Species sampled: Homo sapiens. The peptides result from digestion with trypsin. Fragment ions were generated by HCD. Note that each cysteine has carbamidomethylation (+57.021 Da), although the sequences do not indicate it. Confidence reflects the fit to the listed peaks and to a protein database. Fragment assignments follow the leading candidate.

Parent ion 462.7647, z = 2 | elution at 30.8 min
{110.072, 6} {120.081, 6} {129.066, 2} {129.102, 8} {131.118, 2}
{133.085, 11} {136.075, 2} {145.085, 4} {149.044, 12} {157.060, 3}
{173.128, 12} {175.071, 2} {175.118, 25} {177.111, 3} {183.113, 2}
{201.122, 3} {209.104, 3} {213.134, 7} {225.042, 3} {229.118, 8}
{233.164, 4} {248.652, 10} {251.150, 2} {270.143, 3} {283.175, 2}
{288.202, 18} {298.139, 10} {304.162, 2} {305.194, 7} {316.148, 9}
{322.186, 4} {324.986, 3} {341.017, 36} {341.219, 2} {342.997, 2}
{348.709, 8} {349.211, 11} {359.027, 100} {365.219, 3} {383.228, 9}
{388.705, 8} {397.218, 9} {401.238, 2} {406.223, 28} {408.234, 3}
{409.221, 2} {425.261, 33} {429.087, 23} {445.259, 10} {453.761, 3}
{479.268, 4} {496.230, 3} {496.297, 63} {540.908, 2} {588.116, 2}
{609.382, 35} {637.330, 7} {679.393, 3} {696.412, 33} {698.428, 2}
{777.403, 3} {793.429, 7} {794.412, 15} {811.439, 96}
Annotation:
y1 +R	175.118
y2 +L	288.202
y3 +H	425.261
y4 +A	496.297
y4++	248.652
y5 +L	609.382
y5++	305.194
y6 +S	696.412
y6++	348.709
y7 +N(deam)	811.439
y7++	406.223
b2 +IN(deam)	229.118
b3 +S	316.148
b6 +LAH	637.330
y3-NH3	408.234
y4-NH3	479.268
y6-NH3	679.393
y7-H2O	793.429
y7-NH3	794.412
y7-H2O++	397.218
b3-H2O	298.139
a2	201.122
parent-H2O++	453.761
int(AH)	209.104
int(HL)	251.150
int(LAH)	322.186
int(SLAH)	409.221
immonium H	110.072
Match: IN(deam)SLAHLR
ID confidence: very high
Other candidates: n/a
Modified residues: deamidation on N2
Molecular formula: C40H69N13O12
Error: -4.3 ppm
Matched intensity: 59%
Bond coverage: 7 of 7